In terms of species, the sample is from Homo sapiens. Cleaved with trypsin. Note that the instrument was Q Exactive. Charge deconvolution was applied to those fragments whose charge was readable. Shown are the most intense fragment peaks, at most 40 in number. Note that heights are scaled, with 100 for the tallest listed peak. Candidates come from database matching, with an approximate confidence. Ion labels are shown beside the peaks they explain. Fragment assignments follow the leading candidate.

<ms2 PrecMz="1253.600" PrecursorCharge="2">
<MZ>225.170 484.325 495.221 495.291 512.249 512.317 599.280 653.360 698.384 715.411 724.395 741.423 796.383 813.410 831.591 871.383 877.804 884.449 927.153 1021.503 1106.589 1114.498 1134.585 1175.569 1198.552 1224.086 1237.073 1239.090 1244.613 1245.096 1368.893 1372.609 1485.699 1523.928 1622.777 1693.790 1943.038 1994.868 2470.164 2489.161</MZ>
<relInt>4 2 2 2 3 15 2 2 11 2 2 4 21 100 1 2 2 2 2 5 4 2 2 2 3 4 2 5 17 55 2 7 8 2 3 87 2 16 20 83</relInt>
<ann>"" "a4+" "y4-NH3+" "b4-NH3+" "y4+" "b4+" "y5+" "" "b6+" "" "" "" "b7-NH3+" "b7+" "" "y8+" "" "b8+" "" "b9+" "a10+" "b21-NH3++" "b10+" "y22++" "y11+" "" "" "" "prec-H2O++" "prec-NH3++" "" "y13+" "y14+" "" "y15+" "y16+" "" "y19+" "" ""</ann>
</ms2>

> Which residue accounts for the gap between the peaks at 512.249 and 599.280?
A residue mass of 87.032, that of serine (S), matches the observed gap of 87.031.

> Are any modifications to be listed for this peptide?
No, there is none to report.

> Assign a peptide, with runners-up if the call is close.
RLLEGEDAHLSSQQASGQSYSSR
Assignment confidence: near certain

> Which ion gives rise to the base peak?
m/z 813.410 represents b7+, namely the first 7 residues (RLLEGED), charge 1+.

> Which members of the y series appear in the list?
y4, y5, y8, y11, y13, y14, y15, y16, y19 and y22.

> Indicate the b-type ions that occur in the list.
b4, b6, b7, b8, b9 and b10.

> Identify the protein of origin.
Keratin, type I cytoskeletal 16 (KRT16, P08779), residues 419 to 441.